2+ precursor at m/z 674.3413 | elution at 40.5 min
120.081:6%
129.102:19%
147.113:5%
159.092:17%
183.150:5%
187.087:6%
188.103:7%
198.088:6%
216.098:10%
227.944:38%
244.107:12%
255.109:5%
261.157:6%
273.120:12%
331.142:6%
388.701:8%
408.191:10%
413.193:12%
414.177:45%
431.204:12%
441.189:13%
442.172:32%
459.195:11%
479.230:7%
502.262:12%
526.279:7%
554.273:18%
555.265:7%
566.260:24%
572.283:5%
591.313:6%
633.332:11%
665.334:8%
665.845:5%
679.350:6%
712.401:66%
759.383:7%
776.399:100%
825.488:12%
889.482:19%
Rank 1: QSGWLPISAM(+15.99)NK (confidence 99%)
Formula: C59H94N16O18S
Bond coverage: 10 of 11
Neutral mass: 1346.668 Da
Peak labels: 147.113 y1+, 261.157 y2+, 408.191 y3+, 479.230 y4+, 566.260 y5+, 679.350 y6+, 776.399 y7+, 388.701 y7++, 889.482 y8+, 216.098 b2+, 273.120 b3+, 459.195 b4+, 572.283 b5+, 129.102 y1-H2O+, 502.262 y5-CH4SO+, 712.401 y7-CH4SO+, 825.488 y8-CH4SO+, 198.088 b2-H2O+, 255.109 b3-H2O+, 441.189 b4-H2O+, 442.172 b4-NH3+, 554.273 b5-H2O+, 188.103 a2+, 431.204 a4+, 665.334 parent-H2O++, 244.107 internal-GW, 331.142 internal-SGW, 159.092 Imm-W

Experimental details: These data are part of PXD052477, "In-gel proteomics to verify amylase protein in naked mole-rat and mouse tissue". Organisms in this study: Mus musculus and Heterocephalus glaber. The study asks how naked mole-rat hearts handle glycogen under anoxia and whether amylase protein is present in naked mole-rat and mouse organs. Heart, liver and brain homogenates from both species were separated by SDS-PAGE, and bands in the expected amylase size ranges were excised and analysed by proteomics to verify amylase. Conditions of this sample: extract: in-gel tryptic digest. Enzyme: trypsin. Spectra were acquired by HCD fragmentation; the instrument was Orbitrap Exploris 480.